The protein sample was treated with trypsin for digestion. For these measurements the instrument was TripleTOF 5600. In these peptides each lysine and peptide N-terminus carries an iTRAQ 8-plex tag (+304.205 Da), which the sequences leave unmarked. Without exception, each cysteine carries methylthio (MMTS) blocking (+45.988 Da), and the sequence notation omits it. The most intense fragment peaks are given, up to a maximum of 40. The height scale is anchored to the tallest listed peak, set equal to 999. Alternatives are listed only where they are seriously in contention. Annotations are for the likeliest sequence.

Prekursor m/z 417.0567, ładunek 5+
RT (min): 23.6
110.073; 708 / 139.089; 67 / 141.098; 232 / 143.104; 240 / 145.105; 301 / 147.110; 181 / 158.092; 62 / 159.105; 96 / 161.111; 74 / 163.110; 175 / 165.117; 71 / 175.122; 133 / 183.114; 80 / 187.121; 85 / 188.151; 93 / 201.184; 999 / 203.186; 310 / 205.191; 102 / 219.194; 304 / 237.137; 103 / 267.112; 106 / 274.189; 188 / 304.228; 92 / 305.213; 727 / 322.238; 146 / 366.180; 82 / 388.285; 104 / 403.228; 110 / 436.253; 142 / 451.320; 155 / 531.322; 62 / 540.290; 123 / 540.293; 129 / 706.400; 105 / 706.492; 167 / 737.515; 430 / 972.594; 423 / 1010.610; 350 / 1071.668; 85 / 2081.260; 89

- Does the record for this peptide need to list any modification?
  None to report.

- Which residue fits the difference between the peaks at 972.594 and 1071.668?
  Peak-to-peak difference 99.074; matches valine (V), residue mass 99.068.

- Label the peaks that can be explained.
    451.320 y1
  706.492 y3
  972.594 y5
  1071.668 y6
  737.515 b1
  1010.610 b4
  2081.260 parent
  366.180 int. VHE
  110.073 imm H
  305.213 tag ion

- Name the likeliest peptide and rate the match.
  KASDVHEVRK
ID confidence: 99%

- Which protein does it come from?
  Pyruvate kinase PKM (PKM, P14618), residues 247 to 256.

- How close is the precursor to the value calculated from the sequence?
  Since the calculated m/z is 417.0577, the error works out to -2.4 ppm.

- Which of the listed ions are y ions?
  y1, y3, y5 and y6.

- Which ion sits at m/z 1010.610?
  For m/z 1010.610, the assignment is b4: the first 4 residues (KASD), charge 1+.